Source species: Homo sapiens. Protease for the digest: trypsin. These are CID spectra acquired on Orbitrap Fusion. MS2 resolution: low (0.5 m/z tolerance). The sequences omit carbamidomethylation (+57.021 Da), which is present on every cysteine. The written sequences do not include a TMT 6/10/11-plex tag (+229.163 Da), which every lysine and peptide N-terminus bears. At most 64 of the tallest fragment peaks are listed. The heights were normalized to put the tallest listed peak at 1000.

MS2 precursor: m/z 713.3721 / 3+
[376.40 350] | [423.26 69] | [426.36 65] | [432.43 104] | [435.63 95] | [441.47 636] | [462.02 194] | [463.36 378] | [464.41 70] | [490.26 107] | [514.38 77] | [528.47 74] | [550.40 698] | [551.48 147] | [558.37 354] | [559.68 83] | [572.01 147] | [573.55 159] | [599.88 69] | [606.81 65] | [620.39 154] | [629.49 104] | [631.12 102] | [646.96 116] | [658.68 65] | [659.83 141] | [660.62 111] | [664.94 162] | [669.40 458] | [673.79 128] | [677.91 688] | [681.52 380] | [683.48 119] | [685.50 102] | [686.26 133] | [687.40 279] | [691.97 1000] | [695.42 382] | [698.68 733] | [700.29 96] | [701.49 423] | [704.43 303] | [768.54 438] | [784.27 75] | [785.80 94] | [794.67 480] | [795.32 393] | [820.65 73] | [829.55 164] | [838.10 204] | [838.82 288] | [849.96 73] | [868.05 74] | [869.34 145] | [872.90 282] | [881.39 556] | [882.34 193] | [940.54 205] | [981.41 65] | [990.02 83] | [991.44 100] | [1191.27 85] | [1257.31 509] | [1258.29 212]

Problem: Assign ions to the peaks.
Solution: 376.40 y_1 | 441.47 y_6^2 | 462.02 b_8-H2O^2 | 463.36 y_2 | 464.41 y_2 isotope | 528.47 b_9^2 | 550.40 y_3 | 551.48 y_3 isotope | 558.37 b_4 | 572.01 b_10^2 | 599.88 y_9^2 | 620.39 b_11-H2O^2 | 629.49 b_11^2 | 677.91 b_12^2 | 686.26 y_11^2 | 704.43 b_13-H2O^2 | 768.54 b_6 | 795.32 b_14^2 | 829.55 b_15-H2O^2 | 940.54 b_8

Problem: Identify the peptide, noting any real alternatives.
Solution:
1. AGAEPITADSDPAYSSK, 0.99

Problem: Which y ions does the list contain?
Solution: y1, y2, y3, y6, y9 and y11.

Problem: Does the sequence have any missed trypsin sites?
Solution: Zero.

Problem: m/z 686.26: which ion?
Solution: Ion y_11^2 is the peak at m/z 686.26: the last 11 residues (TADSDPAYSSK), charge 2+.

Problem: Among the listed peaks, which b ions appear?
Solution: b4, b6, b8, b9, b10, b11, b12 and b14.